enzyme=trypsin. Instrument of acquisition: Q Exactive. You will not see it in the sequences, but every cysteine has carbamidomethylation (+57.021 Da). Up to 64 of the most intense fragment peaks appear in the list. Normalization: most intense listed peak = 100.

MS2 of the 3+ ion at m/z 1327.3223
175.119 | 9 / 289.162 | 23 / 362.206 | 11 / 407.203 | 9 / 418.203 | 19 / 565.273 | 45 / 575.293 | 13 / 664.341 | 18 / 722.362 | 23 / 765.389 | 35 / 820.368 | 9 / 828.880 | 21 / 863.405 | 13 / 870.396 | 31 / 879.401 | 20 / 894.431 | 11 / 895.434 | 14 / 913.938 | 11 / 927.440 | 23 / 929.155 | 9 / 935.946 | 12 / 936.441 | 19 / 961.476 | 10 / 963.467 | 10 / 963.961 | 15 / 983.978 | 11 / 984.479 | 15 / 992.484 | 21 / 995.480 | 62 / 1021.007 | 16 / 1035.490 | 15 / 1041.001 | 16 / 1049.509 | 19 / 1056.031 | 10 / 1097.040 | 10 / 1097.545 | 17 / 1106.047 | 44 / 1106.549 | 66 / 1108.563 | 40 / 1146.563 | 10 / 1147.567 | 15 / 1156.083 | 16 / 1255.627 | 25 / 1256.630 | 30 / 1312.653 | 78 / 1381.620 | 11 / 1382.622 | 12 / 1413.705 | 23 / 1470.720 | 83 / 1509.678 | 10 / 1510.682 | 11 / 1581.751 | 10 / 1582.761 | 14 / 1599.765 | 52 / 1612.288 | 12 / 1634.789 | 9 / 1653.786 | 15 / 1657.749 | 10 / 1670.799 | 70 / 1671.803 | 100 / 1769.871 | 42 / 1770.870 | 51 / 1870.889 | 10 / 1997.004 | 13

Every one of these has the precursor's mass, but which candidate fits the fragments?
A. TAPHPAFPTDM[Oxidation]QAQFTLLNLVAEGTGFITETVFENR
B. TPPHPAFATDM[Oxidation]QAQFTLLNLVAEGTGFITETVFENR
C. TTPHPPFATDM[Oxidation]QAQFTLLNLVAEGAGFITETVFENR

TAPHPAFPTDM[Oxidation]QAQFTLLNLVAEGTGFITETVFENR, candidate A.

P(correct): 99%
Peak labels:
m/z 1671.803: y15 iso1
m/z 1470.720: y13
m/z 1312.653: y11
m/z 1670.799: y15
m/z 1106.549: b20²⁺ iso1
m/z 995.480: y8
m/z 1599.765: y14
m/z 1770.870: y16 iso1
m/z 565.273: y4
m/z 1106.047: b20²⁺
m/z 1769.871: y16
m/z 1108.563: y9
m/z 765.389: y6
m/z 870.396: b16-H2O²⁺
m/z 1256.630: y10 iso1
m/z 1255.627: y10
m/z 1413.705: y12
m/z 722.362: b7
m/z 289.162: y2
m/z 992.484: b18²⁺
m/z 828.880: b15²⁺
m/z 879.401: b16²⁺
m/z 936.441: b17²⁺ iso1
m/z 1049.509: b19²⁺
m/z 418.203: y3
m/z 664.341: y5
m/z 1097.545: b20-NH3²⁺
m/z 1041.001: b19-NH3²⁺
m/z 1653.786: y15-NH3
m/z 1035.490: b10
m/z 984.479: b18-NH3²⁺ iso1
m/z 1582.761: y14-H2O iso1
m/z 575.293: b6
m/z 1997.004: y18
m/z 935.946: b17²⁺
m/z 1382.622: b13 iso1
m/z 1510.682: b14 iso1
m/z 983.978: b18-NH3²⁺
m/z 362.206: int FTL
m/z 1381.620: b13
m/z 894.431: y7
m/z 1509.678: b14
m/z 1097.040: b20-H2O²⁺
m/z 1870.889: b17
m/z 1581.751: y14-H2O
m/z 820.368: b15-NH3²⁺
m/z 407.203: b4
m/z 175.119: y1